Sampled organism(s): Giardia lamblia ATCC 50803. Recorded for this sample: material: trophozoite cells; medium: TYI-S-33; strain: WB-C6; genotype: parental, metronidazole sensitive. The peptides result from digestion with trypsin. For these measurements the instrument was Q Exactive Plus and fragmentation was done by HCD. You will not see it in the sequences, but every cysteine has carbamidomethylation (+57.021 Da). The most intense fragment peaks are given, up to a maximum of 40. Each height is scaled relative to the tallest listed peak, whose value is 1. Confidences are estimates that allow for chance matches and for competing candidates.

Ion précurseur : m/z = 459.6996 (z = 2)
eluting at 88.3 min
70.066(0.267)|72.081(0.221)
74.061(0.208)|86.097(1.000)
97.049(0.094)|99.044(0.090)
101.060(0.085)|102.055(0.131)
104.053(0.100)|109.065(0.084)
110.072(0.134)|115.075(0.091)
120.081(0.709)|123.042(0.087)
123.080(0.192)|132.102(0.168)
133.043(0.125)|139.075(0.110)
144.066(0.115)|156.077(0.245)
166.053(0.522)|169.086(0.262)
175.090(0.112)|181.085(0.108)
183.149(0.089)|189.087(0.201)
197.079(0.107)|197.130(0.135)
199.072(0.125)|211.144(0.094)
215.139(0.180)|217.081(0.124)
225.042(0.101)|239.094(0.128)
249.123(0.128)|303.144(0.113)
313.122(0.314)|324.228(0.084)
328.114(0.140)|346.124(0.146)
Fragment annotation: 166.05 y1 +M(ox), 313.12 y2 +F, 217.08 b2 +DT, 346.12 b3 +E, 249.12 y2-CH4SO, 199.07 b2-H2O, 328.11 b3-H2O, 189.09 a2, 74.06 T immonium, 86.10 L/I immonium, 102.06 E immonium, 104.05 M immonium, 120.08 F immonium
Call: DTEFIFM(ox) - 95%
Formula: C42H59N7O14S
Mass error: +0.6 ppm
Explained intensity: 52%
Taxon: Giardia intestinalis
Observed mass: 917.385 Da